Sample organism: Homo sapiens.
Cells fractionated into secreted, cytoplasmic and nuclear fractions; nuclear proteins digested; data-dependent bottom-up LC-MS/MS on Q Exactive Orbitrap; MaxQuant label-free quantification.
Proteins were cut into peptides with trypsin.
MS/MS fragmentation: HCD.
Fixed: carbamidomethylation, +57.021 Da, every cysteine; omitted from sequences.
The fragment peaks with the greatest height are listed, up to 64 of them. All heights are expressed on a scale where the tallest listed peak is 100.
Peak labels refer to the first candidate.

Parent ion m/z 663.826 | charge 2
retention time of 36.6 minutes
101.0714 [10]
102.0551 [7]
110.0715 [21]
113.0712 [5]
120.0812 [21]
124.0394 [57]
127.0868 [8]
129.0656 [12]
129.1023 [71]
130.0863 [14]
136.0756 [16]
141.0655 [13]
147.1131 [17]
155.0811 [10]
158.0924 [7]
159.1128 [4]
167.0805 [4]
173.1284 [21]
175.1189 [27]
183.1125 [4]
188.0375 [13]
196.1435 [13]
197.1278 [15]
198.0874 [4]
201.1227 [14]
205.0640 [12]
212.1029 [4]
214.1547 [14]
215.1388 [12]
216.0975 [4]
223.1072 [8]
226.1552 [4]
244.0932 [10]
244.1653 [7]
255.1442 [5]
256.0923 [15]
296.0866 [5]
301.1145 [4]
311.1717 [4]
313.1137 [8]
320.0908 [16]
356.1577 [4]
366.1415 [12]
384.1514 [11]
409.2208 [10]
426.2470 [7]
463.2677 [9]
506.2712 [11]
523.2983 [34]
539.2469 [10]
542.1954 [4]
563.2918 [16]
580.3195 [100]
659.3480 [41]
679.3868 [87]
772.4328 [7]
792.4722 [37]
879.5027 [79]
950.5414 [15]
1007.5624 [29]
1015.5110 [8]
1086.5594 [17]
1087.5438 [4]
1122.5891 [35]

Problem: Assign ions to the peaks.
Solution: 101.0714 internal GA-CO | 127.0868 internal GP-CO | 129.0656 internal GA | 141.0655 b2-CH4SO | 155.0811 internal GP | 158.0924 y1-NH3 | 173.1284 internal SI-CO | 175.1189 y1 | 183.1125 internal SI-H2O | 198.0874 internal GAS-H2O | 201.1227 internal SI | 205.0640 b2 | 216.0975 internal GAS | 244.0932 internal DGA | 255.1442 y2-NH3 | 256.0923 b3-CH4SO | 313.1137 b4-CH4SO | 320.0908 b3 | 384.1514 b5-CH4SO | 409.2208 y4-NH3 | 426.2470 y4 | 506.2712 y5-NH3 | 523.2983 y5 | 563.2918 y6-NH3 | 580.3195 y6 | 679.3868 y7 | 792.4722 y8 | 879.5027 y9 | 950.5414 y10 | 1007.5624 y11 | 1122.5891 y12

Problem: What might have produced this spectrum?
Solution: {"GM[+15.9949]DGASIVGPPGPR": "high, 99%"}

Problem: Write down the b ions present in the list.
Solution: b2 and b3.

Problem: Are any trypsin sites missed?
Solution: No missed sites.

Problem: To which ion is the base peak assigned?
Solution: The signal at m/z 580.3195 corresponds to y6, namely the last 6 residues (GPPGPR), charge 1+.

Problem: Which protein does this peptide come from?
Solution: Collagen alpha-1(XV) chain (COL15A1, P39059), residues 779 to 792.